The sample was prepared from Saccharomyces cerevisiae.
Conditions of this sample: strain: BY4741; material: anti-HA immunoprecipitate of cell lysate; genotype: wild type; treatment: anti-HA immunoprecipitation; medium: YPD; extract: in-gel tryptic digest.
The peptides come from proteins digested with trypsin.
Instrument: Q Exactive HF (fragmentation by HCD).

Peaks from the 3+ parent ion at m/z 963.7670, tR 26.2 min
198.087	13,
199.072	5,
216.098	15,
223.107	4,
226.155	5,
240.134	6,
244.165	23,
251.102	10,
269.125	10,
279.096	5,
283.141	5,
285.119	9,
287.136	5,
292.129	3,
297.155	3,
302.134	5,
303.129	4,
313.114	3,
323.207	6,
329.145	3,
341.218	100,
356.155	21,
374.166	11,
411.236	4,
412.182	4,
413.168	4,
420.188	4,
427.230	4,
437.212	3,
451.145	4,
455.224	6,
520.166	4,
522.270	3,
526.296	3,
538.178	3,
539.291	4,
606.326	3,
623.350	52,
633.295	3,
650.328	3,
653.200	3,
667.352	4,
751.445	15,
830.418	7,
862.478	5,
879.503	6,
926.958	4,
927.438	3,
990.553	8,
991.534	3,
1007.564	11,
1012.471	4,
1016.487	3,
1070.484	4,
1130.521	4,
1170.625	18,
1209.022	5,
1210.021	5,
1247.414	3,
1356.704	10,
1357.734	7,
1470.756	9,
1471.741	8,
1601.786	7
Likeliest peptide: ASQSVDYDGDSYMNWYQQKPGQPPK (prob. 0.99)
Formula: C127H181N33O43S
Calculated mass: 2888.2712 Da
Precursor mass error: +2.8 ppm
Intensity explained: 77%
Bonds covered: 15 of 24
Neutral mass: 2888.279 Da
Annotation: 198.087 internal SQ-H2O, 216.098 internal SQ, 223.107 internal SY-CO, 226.155 y2-H2O, 244.165 y2, 251.102 internal SY, 269.125 b3-H2O, 279.096 internal DY, 283.141 internal PGQ, 285.119 internal SQS-H2O, 287.136 b3, 292.129 internal YQ, 302.134 internal SVD, 303.129 internal SQS, 323.207 y3-H2O, 341.218 y3, 356.155 b4-H2O, 374.166 b4, 411.236 internal QKPG, 420.188 internal YQQ, 451.145 internal DYDG, 455.224 b5-H2O, 526.296 y5, 606.326 y6-NH3, 623.350 y6, 751.445 y7, 862.478 y8-NH3, 879.503 y8, 1007.564 y9, 1012.471 y17++, 1170.625 y10, 1209.022 y20++, 1356.704 y11, 1470.756 y12, 1601.786 y13